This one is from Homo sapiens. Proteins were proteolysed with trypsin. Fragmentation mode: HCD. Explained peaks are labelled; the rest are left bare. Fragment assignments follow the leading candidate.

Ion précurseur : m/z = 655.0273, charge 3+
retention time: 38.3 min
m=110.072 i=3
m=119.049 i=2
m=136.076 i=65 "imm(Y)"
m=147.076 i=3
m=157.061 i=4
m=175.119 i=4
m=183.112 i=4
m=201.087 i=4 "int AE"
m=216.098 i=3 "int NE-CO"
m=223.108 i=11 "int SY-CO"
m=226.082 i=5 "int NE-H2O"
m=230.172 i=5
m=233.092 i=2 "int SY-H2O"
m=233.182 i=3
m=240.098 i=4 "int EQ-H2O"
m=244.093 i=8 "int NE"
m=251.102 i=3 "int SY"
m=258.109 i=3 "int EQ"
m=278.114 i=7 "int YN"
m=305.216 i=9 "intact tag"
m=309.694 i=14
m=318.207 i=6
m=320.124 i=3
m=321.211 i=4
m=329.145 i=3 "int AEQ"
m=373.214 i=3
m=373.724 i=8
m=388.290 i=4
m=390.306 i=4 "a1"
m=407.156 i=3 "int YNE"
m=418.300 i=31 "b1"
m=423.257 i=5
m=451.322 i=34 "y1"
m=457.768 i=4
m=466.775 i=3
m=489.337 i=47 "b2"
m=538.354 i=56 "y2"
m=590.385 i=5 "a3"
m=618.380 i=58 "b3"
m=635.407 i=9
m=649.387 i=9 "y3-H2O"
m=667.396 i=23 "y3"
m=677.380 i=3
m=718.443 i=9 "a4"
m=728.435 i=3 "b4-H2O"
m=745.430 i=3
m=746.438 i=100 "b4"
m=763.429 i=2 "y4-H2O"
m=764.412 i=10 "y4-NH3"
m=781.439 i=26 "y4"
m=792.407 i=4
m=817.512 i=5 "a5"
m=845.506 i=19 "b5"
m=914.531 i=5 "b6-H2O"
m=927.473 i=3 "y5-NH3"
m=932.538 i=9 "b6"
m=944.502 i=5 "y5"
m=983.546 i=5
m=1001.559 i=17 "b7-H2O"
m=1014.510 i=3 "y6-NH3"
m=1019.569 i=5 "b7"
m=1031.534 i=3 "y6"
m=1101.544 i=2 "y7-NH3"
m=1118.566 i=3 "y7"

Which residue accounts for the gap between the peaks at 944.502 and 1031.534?
A residue mass of 87.032, that of serine (S), matches the observed gap of 87.032.

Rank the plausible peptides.
[+304.2071]-LAEQVSSYNESK[+304.2071] (99%)

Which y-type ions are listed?
y1, y2, y3, y4, y5, y6 and y7.

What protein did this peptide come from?
GPALPP motifs-containing protein 1 (GPALPP1, Q8IXQ4), residues 260 to 271.

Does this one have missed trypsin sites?
No missed sites.

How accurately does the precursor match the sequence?
The expected m/z is 655.0258, making the error +2.3 ppm.